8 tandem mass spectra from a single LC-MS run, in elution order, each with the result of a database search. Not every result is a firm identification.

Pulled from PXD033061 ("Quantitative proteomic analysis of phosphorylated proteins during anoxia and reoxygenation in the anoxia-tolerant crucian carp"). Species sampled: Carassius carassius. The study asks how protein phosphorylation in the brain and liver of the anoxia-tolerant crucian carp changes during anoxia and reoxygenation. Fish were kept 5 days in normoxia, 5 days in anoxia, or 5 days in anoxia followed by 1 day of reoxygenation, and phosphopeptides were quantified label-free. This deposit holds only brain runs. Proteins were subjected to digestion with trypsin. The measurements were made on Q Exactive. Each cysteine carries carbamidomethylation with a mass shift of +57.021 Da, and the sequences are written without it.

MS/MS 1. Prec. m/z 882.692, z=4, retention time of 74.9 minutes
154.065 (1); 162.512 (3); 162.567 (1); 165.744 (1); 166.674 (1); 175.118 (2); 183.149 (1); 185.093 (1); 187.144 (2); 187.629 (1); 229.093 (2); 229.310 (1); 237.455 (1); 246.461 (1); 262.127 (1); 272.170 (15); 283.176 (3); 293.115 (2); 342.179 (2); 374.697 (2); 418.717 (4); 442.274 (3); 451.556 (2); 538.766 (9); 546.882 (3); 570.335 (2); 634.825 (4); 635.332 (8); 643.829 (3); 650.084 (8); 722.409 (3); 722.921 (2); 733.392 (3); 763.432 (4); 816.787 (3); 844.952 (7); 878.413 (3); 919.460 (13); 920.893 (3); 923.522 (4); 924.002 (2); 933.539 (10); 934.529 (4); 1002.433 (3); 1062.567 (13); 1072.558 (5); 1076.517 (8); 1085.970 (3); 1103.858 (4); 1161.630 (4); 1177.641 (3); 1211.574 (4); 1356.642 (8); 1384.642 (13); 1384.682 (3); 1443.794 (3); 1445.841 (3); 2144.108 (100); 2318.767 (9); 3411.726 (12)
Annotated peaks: y(1) +R (175.118), y(7) (763.432), y(9) +GI (933.539), y(10) +E (1062.567), y(11) +V (1161.630), y(14) +PGK (1443.794), y(14)++ (722.409), y(17)++ +GST (844.952), y(22) (2144.108), y(22)++ (1072.558), y(24)++ +PL (1177.641), b(2) +NN (229.093), b(3) +L (342.179), b(5) +HR (635.332), b(12) (1384.642), b(10)-H3PO4 (1076.517), b(10)-H3PO4++ (538.766), b(12)-H3PO4++ (643.829), a(12) (1356.642), internal PS (185.093), internal PGK (283.176)
Suggested sequence: NNLHRPSSTS[+79.9663]PLPSDGVGSTPGKVEGISSTIVTR (possible) / NNLHRPS[+79.9663]STSPLPSDGVGSTPGKVEGISSTIVTR (unlikely) / NNLHRPSS[+79.9663]TSPLPSDGVGSTPGKVEGISSTIVTR (unlikely) / NNLHRPSST[+79.9663]SPLPSDGVGSTPGKVEGISSTIVTR (unlikely)
Precursor neutral mass: 3526.739 Da

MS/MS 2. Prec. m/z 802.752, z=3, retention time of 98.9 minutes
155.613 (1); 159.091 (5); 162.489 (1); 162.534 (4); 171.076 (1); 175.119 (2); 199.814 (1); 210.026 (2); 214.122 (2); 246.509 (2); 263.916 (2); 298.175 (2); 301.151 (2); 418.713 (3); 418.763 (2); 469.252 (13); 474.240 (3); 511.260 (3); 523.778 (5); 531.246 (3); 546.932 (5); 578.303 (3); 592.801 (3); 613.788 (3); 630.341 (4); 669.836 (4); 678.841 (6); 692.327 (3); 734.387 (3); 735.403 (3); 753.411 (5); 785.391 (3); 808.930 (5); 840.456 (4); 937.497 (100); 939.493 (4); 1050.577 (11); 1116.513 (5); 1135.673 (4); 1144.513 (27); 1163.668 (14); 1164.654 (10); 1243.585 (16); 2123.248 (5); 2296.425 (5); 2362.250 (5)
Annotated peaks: y(7) (753.411), y(8) +S (840.456), y(9) +P (937.497), y(9)++ (469.252), y(10) +L (1050.577), y(11) +L (1163.668), b(11) (1144.513), b(12) +V (1243.585), b(13)++ +L (678.841), y(7)-H2O (735.403), b(6)-H3PO4 (578.303), b(10)-H3PO4++ (474.240), b(11)-H3PO4++ (523.778), b(12)-NH3++ (613.788), b(13)-H2O++ (669.836), a(11) (1116.513), internal LPS (298.175), internal SNV (301.151)
Suggested sequence: SPRPAS[+79.9663]PASNVVLLPSGSTVYVK (possible) / S[+79.9663]PRPASPASNVVLLPSGSTVYVK (unlikely) / SPRPASPAS[+79.9663]NVVLLPSGSTVYVK (unlikely)
Precursor neutral mass: 2405.234 Da

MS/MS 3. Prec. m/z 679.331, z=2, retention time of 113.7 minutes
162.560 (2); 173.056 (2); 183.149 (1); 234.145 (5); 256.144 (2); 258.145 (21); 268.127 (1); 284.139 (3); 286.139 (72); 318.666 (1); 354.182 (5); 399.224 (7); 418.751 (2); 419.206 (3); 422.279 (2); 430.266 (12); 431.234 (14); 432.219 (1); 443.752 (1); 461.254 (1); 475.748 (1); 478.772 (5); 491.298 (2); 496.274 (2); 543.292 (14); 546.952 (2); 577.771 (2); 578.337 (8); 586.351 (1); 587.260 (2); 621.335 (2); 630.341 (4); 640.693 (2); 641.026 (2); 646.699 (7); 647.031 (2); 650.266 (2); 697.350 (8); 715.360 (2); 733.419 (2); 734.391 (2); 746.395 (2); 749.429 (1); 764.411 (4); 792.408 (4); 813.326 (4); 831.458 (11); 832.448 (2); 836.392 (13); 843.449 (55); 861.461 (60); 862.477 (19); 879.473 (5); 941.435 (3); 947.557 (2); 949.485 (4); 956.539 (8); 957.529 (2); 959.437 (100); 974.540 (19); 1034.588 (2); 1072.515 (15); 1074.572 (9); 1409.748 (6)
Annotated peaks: y(3) +FKK (422.279), y(7) (959.437), y(8) +L (1072.515), b(2) +DG (173.056), b(3) +I (286.139), b(4) +L (399.224), b(5) +P (496.274), y(4)-H3PO4 (491.298), y(6)-H3PO4 (764.411), y(7)-H3PO4 (861.461), y(7)-H2O (941.435), y(7)-H3PO4++ (431.234), y(8)-H3PO4 (974.540), b(3)-H2O (268.127), a(3) (258.145), parent-H3PO4++ (630.341), internal PW-CO (256.144), internal PW (284.139)
Suggested sequence: DGILPWSS[+79.9663]FKK (likely) / DGILPWS[+79.9663]SFKK (unlikely)
Precursor neutral mass: 1356.647 Da

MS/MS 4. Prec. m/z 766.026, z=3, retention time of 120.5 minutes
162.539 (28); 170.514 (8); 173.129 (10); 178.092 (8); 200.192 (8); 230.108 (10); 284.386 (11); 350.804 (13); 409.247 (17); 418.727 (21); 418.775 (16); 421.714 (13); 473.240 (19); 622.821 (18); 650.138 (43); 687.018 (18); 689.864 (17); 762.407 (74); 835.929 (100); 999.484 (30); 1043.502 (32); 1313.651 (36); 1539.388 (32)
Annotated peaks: y(3) +VYK (409.247), y(7) (762.407), y(12) (1313.651), y(15)++ +PFL (835.929), y(19)-H3PO4++ (999.484), a(2) (173.129), internal PFLD (473.240)
Suggested sequence: ISS[+79.9663]GSNPFLDIAHDPNAAVYK (possible) / ISSGS[+79.9663]NPFLDIAHDPNAAVYK (unlikely) / IS[+79.9663]SGSNPFLDIAHDPNAAVYK (unlikely)
Precursor neutral mass: 2295.056 Da

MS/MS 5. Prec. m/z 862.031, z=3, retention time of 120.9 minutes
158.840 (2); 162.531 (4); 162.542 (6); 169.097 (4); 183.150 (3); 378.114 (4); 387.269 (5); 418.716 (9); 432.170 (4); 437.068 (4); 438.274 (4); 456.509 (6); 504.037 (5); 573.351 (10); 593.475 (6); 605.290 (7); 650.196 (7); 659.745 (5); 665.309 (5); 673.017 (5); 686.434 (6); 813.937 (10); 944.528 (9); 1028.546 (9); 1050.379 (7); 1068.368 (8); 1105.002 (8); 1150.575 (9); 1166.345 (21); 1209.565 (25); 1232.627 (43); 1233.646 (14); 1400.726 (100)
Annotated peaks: y(3) +VLR (387.269), y(4) +W (573.351), y(5) +I (686.434), y(7) +EE (944.528), y(11) (1232.627), y(13) +PA (1400.726), b(11)-H2O (1166.345), internal PA (169.097)
Suggested sequence: GSESS[+79.9663]PHGS[+79.9663]PTPAGGSSEEIWVLR (possible) / GSES[+79.9663]SPHGS[+79.9663]PTPAGGSSEEIWVLR (unlikely) / GS[+79.9663]ESSPHGS[+79.9663]PTPAGGSSEEIWVLR (unlikely) / GSES[+79.9663]S[+79.9663]PHGSPTPAGGSSEEIWVLR (unlikely)
Precursor neutral mass: 2583.071 Da

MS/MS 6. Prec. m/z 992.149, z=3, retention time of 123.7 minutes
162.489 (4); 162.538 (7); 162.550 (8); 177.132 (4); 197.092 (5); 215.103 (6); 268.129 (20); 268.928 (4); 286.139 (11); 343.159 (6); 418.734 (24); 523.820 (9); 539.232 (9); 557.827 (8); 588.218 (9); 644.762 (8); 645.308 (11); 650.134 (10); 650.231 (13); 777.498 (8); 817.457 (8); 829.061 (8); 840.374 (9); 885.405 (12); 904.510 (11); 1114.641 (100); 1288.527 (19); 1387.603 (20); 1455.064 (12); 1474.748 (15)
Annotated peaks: y(9) (904.510), y(11) +PI (1114.641), y(11)++ (557.827), y(15) (1474.748), b(9)++ (588.218), b(10) +I (1288.527), b(10)++ (644.762), b(11) +V (1387.603), b(9)-H3PO4++ (539.232), b(11)-H3PO4++ (645.308), internal LGGD (343.159)
Suggested sequence: TYSRQES[+79.9663]QDIVLGGDMPISSIQATVAK (unlikely) / TYS[+79.9663]RQESQDIVLGGDMPISSIQATVAK (unlikely) / T[+79.9663]YSRQESQDIVLGGDMPISSIQATVAK (unlikely)
Precursor neutral mass: 2973.425 Da

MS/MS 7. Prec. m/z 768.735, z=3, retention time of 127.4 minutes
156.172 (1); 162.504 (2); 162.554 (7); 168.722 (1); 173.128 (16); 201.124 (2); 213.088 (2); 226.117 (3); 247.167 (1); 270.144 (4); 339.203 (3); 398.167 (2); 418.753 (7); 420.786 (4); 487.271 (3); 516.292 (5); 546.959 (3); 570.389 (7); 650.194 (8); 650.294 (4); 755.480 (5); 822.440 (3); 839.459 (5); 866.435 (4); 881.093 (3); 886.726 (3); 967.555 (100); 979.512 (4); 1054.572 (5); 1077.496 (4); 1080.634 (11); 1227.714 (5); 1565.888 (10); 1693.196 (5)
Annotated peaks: y(5) (570.389), y(7) +NA (755.480), y(9) +PD (967.555), y(10) +I (1080.634), y(11) +F (1227.714), y(14) +PQL (1565.888), b(2) +SI (201.124), b(9) (1077.496), y(15)-NH3++ (839.459), b(3)-H3PO4 (270.144), b(8)-H3PO4 (866.435), b(9)-H3PO4 (979.512), a(2) (173.128), internal PD (213.088), internal PQ (226.117), internal PQL (339.203), internal PDNA (398.167)
Suggested sequence: SIS[+79.9663]IEEPQLFIPDNAPVVKK (likely) / S[+79.9663]ISIEEPQLFIPDNAPVVKK (unlikely)
Precursor neutral mass: 2303.183 Da

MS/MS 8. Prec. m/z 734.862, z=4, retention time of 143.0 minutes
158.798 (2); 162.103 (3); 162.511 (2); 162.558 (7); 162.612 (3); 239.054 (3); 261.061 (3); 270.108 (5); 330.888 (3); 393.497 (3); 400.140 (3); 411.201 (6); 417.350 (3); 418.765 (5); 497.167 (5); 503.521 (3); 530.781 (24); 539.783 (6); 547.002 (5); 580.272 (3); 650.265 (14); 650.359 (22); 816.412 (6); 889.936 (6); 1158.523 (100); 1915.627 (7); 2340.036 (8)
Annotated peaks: y(6) (650.359), y(10) (1158.523), b(15)++ (816.412), b(16)++ +F (889.936), y(10)-H3PO4++ (530.781), internal PGD (270.108)
Suggested sequence: GIKDDEHIVLEPGDLFPPFS[+79.9663]PPPSPR (possible)
Precursor neutral mass: 2935.419 Da